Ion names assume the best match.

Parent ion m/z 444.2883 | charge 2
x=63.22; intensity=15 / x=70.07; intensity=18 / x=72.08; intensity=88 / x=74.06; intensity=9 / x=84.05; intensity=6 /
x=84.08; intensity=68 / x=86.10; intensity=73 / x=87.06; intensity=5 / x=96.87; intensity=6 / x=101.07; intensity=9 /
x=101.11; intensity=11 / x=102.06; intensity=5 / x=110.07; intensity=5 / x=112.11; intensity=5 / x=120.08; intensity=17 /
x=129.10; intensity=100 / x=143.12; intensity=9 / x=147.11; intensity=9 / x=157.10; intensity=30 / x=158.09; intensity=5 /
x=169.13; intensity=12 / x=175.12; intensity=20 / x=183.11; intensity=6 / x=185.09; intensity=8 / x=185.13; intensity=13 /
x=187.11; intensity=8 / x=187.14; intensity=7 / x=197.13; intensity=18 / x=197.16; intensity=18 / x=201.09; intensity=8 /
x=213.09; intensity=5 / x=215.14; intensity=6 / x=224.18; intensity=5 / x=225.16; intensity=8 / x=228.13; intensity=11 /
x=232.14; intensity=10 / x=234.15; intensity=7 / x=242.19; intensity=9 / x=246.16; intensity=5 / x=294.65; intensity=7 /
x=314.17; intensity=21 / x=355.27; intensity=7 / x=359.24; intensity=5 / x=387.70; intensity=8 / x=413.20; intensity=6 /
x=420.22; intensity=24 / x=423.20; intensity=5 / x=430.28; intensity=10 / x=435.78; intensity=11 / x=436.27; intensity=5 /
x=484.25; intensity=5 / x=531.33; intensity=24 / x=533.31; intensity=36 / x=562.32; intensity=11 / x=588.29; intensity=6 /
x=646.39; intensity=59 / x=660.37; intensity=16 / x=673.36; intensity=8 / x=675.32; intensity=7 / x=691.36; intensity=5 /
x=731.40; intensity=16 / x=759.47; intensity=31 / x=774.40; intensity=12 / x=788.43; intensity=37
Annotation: 175.12 y1, 420.22 y4, 533.31 y5, 646.39 y6, 759.47 y7, 242.19 b2, 355.27 b3, 158.09 y1-NH3, 224.18 b2-H2O, 225.16 b2-NH3, 101.11 a1, 435.78 precursor-NH3++, 84.08 imm(K-NH3), 86.10 imm(L/I)
Assignment: KLILSASR
Posterior probability: 99%
Other candidates: none close
Mods: none
Theoretical neutral mass: 886.5600 Da
Precursor mass error: +2.3 ppm
Intensity explained: 35%
Order not fixed by the main ion series: S5-S7
Likely co-fragmented peptide: VGAETALAR, charge 2, m/z 444.25; its peaks: 157.10 b2, 228.13 b3, 246.16 y2, 359.24 y3, 430.28 y4, 531.33 y5, 660.37 y6, 731.40 y7, 788.43 y8

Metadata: Recorded for this sample: organism: Synechococcus; treatment: cyanophage infection. Digested with trypsin. These are HCD spectra acquired on Q Exactive.